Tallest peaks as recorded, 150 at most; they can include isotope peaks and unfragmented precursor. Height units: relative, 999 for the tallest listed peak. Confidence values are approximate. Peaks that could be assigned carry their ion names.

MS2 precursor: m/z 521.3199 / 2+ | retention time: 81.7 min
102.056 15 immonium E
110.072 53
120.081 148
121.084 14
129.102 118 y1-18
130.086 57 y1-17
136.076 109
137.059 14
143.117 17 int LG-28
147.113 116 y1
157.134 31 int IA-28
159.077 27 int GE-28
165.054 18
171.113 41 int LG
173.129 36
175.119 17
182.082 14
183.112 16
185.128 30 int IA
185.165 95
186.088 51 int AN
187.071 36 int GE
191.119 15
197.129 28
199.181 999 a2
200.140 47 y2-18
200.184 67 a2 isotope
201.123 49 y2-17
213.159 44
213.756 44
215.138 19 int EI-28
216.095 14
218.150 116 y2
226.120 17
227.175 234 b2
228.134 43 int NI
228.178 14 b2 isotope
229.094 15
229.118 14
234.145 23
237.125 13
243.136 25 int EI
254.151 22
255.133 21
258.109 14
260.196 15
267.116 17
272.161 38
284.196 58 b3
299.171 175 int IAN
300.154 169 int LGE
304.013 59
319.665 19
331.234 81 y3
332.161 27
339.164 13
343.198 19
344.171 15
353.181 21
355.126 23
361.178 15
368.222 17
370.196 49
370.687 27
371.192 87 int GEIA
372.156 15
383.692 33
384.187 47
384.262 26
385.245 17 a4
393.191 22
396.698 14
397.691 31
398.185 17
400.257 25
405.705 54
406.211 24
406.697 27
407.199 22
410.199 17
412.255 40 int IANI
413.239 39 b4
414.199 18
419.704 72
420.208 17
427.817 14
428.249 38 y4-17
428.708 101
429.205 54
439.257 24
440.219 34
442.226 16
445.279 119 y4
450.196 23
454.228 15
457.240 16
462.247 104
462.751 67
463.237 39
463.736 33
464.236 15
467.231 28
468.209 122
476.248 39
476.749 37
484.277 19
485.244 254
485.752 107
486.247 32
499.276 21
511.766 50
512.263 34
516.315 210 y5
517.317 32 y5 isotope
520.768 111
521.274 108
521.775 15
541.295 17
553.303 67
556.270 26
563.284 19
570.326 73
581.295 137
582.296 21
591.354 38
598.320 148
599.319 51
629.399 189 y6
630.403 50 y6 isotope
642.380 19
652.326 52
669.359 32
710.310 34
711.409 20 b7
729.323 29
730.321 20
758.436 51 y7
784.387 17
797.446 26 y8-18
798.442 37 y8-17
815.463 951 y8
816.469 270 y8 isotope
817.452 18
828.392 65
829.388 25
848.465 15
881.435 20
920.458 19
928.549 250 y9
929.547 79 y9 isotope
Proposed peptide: ILGEIANIAK, 99%
Modified residues: none | Theoretical neutral mass: 1040.6230 Da | Precursor mass error: +2.2 ppm | Bonds covered: 9 of 9 | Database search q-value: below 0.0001 | Source protein: Chaperone protein HtpG (htpG, A0AAI8MM16) | Position in protein: 365-374 | Neutral mass: 1040.625 Da | Order not shown by the fragments: none

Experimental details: Sample origin: Helicobacter cinaedi CCUG 18818 = ATCC BAA-847. Conditions of this sample: strain: ATCC BAA-847. Protein cleavage by trypsin. Instrument = Q Exactive HF.